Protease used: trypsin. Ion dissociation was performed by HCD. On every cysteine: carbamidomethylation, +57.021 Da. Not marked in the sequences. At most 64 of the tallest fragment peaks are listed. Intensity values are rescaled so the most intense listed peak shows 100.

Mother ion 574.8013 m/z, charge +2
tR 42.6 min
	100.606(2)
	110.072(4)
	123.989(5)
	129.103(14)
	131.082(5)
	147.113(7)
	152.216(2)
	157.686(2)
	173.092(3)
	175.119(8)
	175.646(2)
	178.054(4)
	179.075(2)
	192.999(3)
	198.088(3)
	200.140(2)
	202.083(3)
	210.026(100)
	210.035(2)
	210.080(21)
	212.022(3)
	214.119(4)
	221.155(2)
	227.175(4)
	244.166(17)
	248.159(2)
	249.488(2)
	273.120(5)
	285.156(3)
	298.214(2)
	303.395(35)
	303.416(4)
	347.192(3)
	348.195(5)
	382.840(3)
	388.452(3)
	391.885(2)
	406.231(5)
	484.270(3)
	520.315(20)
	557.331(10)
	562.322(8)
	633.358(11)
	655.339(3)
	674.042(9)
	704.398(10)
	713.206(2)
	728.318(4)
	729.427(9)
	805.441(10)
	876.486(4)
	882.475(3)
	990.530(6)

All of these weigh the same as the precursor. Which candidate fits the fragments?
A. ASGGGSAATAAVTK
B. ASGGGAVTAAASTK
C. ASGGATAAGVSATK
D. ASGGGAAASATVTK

C - ASGGATAAGVSATK. Totals of matched b and y ions: 5 for A, 6 for B, 10 for C and 5 for D.

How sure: secure
Annotation: 147.11 [y(1) +K] | 248.16 [y(2) +T] | 406.23 [y(4) +SA] | 562.32 [y(6) +GV] | 633.36 [y(7) +A] | 704.40 [y(8) +A] | 805.44 [y(9) +T] | 876.49 [y(10) +A] | 990.53 [y(12) +GG] | 273.12 [b(4)] | 129.10 [y(1)-H2O] | 198.09 [b(3)-H2O] | 131.08 [a(2)]